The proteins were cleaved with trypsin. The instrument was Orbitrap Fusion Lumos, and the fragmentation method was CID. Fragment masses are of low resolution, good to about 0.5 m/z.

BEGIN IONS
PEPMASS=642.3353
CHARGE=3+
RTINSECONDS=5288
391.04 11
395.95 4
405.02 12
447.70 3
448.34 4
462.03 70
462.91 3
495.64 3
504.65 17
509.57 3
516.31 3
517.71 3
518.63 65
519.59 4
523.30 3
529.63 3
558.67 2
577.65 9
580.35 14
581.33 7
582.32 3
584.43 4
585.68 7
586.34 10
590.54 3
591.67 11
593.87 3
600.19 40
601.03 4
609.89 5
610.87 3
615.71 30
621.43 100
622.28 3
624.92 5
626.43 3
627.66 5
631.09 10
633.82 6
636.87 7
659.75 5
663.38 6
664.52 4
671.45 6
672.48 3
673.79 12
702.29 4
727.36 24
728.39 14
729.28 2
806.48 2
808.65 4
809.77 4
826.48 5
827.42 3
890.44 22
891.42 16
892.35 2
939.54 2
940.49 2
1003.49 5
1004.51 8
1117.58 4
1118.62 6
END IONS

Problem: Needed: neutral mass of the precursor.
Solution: 1923.984 Da, i.e. (m/z − 1.00728) × 3.

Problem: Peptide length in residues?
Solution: 14 residues in total.

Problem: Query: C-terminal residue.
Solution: Arginine, symbol R.

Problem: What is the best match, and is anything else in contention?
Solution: [+229.1629]-LLQSHNLYFGSNM[+15.9949]R - confident

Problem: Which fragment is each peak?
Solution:
405.02 → b5 2+
462.03 → b6 2+
518.63 → b7 2+
523.30 → y4
580.35 → y5
581.33 → y5 13C
584.43 → b3
600.19 → b8 2+
673.79 → b9 2+
727.36 → y6
728.39 → y6 13C
808.65 → b5
890.44 → y7
891.42 → y7 13C
1003.49 → y8
1117.58 → y9